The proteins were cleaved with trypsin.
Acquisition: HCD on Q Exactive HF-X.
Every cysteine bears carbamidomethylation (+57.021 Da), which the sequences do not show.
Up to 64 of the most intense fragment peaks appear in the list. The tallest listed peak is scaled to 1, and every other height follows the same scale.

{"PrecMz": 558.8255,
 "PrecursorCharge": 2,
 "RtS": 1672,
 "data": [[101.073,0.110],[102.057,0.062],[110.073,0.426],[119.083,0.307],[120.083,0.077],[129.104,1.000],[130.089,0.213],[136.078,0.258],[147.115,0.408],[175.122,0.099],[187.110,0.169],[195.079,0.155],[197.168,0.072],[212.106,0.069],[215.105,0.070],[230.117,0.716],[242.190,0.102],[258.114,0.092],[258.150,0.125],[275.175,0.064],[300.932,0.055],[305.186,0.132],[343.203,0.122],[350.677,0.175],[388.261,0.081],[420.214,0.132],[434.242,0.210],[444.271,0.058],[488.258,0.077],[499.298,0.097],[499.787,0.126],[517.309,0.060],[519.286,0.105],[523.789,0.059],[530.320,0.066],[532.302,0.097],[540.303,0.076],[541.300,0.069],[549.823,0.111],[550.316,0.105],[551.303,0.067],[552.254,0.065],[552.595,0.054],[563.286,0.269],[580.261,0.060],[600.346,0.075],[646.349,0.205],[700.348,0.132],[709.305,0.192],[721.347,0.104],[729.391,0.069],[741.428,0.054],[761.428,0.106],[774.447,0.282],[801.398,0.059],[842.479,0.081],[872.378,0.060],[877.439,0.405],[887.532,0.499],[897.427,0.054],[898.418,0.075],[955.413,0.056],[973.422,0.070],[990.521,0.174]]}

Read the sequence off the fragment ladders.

The precursor at m/z 558.8255, charge 2+, has a neutral mass of 1115.636 Da.

For the y series, read from the C-terminus and start from water plus a proton (19.018):
y1 147.115: +128.097 = K
y2 275.175: +128.060 = Q
y3 388.261: +113.086 = L/I
y4 517.309: +129.048 = E
y5 646.349: +129.040 = E
y6 774.447: +128.098 = K
y7 887.532: +113.085 = L/I
The whole peptide (MH+) lies 229.11 above the last y ion, matching perhaps Q + T (order unknown)

Start at 1.007 (a proton) and follow the b series from the N-terminus:
b2 230.117: +229.110 = perhaps Q + T (order unknown)
b3 343.203: +113.086 = L/I
b5 600.346: +257.143 = perhaps E + K, or R + T (order unknown)
b6 729.391: +129.045 = E
b7 842.479: +113.088 = L/I
MH+ minus water minus the last b ion: 256.15 = perhaps K + Q (order unknown)

Together the steps give {229.110}LKEELQK, with each open stretch written as its mass. L is written for L/I.

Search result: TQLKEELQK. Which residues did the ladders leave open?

229.110 Da is TQ, whose residues add up to 229.106.
The peptide's calculated mass is 1115.619 Da.

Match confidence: firm
Matched peaks: imm(Q) at 101.073 | imm(E) at 102.057 | y1-H2O+ at 129.104 | y1-NH3+ at 130.089 | y1+ at 147.115 | b2-H2O+ at 212.106 | b2+ at 230.117 | y2-NH3+ at 258.150 | y2+ at 275.175 | b3+ at 343.203 | y3+ at 388.261 | y7++ at 444.271 | y4-H2O+ at 499.298 | y8-NH3++ at 499.787 | y4+ at 517.309 | precursor-H2O++ at 549.823 | precursor-NH3++ at 550.316 | b5+ at 600.346 | y5+ at 646.349 | b6+ at 729.391 | y6+ at 774.447 | b7+ at 842.479 | y7+ at 887.532